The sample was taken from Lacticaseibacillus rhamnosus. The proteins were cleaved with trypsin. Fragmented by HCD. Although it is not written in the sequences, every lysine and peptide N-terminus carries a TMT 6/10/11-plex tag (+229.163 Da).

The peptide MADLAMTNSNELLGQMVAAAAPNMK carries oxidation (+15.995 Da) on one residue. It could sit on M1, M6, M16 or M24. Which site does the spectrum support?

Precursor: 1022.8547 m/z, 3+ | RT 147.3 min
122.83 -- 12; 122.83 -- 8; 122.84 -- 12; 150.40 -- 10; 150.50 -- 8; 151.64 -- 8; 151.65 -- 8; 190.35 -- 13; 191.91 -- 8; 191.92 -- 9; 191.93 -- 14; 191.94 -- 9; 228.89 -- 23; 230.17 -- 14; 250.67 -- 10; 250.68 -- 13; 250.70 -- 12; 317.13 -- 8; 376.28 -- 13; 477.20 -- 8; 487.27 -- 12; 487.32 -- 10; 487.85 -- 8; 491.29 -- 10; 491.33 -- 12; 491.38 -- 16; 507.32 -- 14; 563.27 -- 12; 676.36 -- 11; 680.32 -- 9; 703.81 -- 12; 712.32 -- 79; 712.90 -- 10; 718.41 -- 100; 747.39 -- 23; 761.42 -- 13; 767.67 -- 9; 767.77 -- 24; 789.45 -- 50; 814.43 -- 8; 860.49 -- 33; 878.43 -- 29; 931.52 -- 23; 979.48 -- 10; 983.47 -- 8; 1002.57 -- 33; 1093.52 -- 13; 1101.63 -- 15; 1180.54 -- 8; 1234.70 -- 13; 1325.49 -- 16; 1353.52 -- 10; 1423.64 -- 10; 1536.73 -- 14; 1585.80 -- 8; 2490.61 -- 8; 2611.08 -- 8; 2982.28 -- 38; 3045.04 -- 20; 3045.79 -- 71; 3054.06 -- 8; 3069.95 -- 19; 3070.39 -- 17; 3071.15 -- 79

The modification is placed on M1, which gives M[Oxidation]ADLAMTNSNELLGQMVAAAAPNMK. Looking at b3 at 563.27, b4 at 676.36 and b5 at 747.39, the match is with M1, not with M6. The ion evidence from b5 at 747.39, b6 at 878.43 and b12 at 1536.73 matches a modified M1 and not a modification on M16. Placement on M1 fits y4 at 718.41, y5 at 789.45 and y6 at 860.49; placement on M24 does not.

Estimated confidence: very high, 99%
Annotation: whole tag = 230.17, internal GQM = 317.13, y1 = 376.28, y2 = 507.32, b3 = 563.27, b4 = 676.36, y4 = 718.41, b5 = 747.39, y5 = 789.45, b6-CH4SO = 814.43, y6 = 860.49, b6 = 878.43, y7 = 931.52, b7 = 979.48, y8 = 1002.57, b8 = 1093.52, y9 = 1101.63, b11 = 1423.64, b12 = 1536.73